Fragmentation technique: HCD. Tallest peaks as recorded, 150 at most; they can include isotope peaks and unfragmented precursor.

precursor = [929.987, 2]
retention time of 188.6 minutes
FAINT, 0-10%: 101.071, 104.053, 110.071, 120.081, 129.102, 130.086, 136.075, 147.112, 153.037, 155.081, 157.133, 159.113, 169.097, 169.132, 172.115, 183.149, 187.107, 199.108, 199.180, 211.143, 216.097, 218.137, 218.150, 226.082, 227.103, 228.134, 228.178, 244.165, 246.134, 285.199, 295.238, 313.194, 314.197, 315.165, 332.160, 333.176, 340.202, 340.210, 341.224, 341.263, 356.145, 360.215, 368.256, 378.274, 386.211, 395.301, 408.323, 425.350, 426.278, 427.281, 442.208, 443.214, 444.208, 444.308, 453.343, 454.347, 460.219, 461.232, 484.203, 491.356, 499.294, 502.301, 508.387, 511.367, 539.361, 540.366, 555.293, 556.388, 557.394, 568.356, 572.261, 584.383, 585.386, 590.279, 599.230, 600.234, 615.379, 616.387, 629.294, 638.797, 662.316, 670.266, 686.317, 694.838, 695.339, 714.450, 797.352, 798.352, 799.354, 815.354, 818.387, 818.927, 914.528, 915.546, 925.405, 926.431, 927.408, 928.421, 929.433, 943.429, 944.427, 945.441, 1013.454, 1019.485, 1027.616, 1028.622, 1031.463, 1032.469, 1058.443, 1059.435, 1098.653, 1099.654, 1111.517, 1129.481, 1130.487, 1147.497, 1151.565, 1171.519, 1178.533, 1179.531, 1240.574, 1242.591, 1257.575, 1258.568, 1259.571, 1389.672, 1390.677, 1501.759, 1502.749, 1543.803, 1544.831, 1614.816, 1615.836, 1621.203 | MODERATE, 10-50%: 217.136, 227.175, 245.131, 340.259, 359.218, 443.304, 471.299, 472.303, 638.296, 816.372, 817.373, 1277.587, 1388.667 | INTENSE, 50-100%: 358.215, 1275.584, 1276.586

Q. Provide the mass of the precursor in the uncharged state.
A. The m/z less the proton mass (1.00728), all multiplied by 2, is 1857.959 Da.

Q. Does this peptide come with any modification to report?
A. Modifications to report: none.

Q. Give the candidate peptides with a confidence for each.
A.
- MILLLPFSQPEEQDAK: near certain, 99%

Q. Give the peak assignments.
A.
- y1, 147.112
- y2, 218.150
- y3, 333.176
- y4, 461.232
- y5, 590.279
- y7, 816.372
- y8, 944.427
- y9, 1031.463
- y10, 1178.533
- y11, 1275.584
- y11++, 638.296
- y12, 1388.667
- y12++, 694.838
- y13, 1501.759
- b2, 245.131
- b3, 358.215
- b4, 471.299
- b5, 584.383
- y1-H2O, 129.102
- y1-NH3, 130.086
- y3-H2O, 315.165
- y4-NH3, 444.208
- y5-H2O, 572.261
- y8-NH3, 927.408
- y9-H2O, 1013.454
- y11-H2O, 1257.575
- y11-NH3, 1258.568
- y11-H2O++, 629.294
- b3-H2O, 340.202
- a2, 217.136
- a4, 443.304
- a5, 556.388
- int(LP-CO), 183.149
- int(PE-CO), 199.108
- int(IL-CO), 199.180
- int(LP), 211.143
- int(SQ), 216.097
- int(PE), 227.103
- int(IL), 227.175
- int(PFS), 332.160
- int(ILL), 340.259
- int(PEE), 356.145
- int(ILLL), 453.343
- int(PFSQ), 460.219
- int(QPEE), 484.203
- int(PEEQD), 599.230
- int(PEEQDA), 670.266
- int(PFSQPE), 686.317
- Imm-Q, 101.071
- Imm-M, 104.053
- Imm-F, 120.081
- int(IL) M+1, 228.178
- b2 M+1, 246.134
- int(ILL) M+1, 341.263
- b3 M+1, 359.218
- a4 M+1, 444.308
- int(ILLL) M+1, 454.347
- b4 M+1, 472.303
- a5 M+1, 557.394
- b5 M+1, 585.386
- int(PEEQD) M+1, 600.234
- y11++ M+1, 638.797
- y12++ M+1, 695.339
- y7 M+1, 817.373
- y9 M+1, 1032.469
- y10 M+1, 1179.531
- y11-NH3 M+1, 1259.571
- y11 M+1, 1276.586
- y11 M+2, 1277.587
- y12 M+1, 1389.672
- y12 M+2, 1390.677
- y13 M+1, 1502.749

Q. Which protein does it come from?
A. Glutathione S-transferase A2 (GSTA2, P09210), residues 105 to 120.